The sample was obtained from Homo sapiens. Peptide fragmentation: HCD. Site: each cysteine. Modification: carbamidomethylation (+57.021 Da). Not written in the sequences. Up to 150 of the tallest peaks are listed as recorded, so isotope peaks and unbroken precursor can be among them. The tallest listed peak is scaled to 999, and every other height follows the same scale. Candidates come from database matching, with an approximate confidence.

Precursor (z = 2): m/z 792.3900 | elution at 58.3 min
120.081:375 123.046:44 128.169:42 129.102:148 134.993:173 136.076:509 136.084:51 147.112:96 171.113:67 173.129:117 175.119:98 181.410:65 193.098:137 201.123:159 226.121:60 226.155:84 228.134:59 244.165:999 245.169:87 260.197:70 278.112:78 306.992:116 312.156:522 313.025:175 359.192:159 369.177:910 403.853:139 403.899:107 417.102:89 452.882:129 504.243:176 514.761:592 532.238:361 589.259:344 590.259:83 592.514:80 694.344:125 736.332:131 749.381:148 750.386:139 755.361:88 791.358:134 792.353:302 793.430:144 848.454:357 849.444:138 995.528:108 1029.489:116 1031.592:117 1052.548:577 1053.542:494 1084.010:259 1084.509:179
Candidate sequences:
1. [Gln->pyro-Glu]-QSLGYGFVNYIDPK (0.99)
Modified residues: cyclisation to pyroglutamate on the N-terminus
Calculated mass: 1582.7668 Da
Cleavages seen: 9 of 13
Order not shown by the fragments: Q1-L3, N9-I11
Ions assigned: imm(F) 120.08, y1-H2O 129.10, imm(Y) 136.08, y1 147.11, int LG 171.11, int SL-CO 173.13, int SL 201.12, y2-H2O 226.16, y2 244.17, y2 M+1 245.17, int NY 278.11, b3 312.16, y3 359.19, b4 369.18, a5 504.24, b5 532.24, b6 589.26, b6 M+1 590.26, b7 736.33, y6 749.38, y6 M+1 750.39, y7 848.45, y8 995.53, y9 1052.55